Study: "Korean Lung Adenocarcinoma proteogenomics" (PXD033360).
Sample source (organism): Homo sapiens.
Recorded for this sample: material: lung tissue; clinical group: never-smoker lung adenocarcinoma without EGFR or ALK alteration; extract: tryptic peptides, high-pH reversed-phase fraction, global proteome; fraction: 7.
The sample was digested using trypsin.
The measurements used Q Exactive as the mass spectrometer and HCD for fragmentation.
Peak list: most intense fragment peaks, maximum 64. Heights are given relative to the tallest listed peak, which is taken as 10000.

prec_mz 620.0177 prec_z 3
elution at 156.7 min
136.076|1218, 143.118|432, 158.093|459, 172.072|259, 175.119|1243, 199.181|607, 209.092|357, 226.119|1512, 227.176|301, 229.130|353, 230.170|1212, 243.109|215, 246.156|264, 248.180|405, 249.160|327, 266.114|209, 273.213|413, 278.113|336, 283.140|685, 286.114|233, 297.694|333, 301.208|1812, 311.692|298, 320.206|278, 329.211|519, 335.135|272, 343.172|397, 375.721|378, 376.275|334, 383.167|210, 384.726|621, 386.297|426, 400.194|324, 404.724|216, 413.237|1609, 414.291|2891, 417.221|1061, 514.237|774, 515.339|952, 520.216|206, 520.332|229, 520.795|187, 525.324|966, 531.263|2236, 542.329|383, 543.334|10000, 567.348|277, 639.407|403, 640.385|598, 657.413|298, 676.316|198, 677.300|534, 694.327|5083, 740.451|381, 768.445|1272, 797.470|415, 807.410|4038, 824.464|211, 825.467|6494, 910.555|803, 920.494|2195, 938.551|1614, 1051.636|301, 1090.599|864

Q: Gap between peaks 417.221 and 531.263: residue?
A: gap=114.042; residue=asparagine (N); residue mass=114.043

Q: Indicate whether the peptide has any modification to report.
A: Yes, the peptide has a TMT 6/10/11-plex tag on the N-terminus.

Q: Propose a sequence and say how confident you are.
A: (tmt)-ALEPQGLLLYNGNAR (99%)

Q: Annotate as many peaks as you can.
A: {"136.08": "immonium Y", "158.09": "y1-NH3", "172.07": "int. NG", "175.12": "y1", "199.18": "int. LL-CO", "226.12": "int. PQ", "227.18": "int. LL", "229.13": "y2-NH3", "230.17": "whole tag", "243.11": "int. GNA", "246.16": "y2", "273.21": "a1", "278.11": "int. YN", "283.14": "int. PQG", "286.11": "int. NGN", "301.21": "b1", "335.14": "int. YNG", "343.17": "y3-NH3", "386.30": "a2", "400.19": "y4-NH3", "414.29": "b2", "417.22": "y4", "514.24": "y5-NH3", "515.34": "a3", "525.32": "b3-H2O", "531.26": "y5", "543.33": "b3", "640.39": "b4", "677.30": "y6-NH3", "694.33": "y6", "740.45": "a5", "768.45": "b5", "797.47": "a6", "807.41": "y7", "825.47": "b6", "910.56": "a7", "920.49": "y8", "938.55": "b7", "1051.64": "b8", "1090.60": "y10"}

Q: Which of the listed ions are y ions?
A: y1, y2, y4, y5, y6, y7, y8 and y10.

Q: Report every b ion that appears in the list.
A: b1, b2, b3, b4, b5, b6, b7 and b8.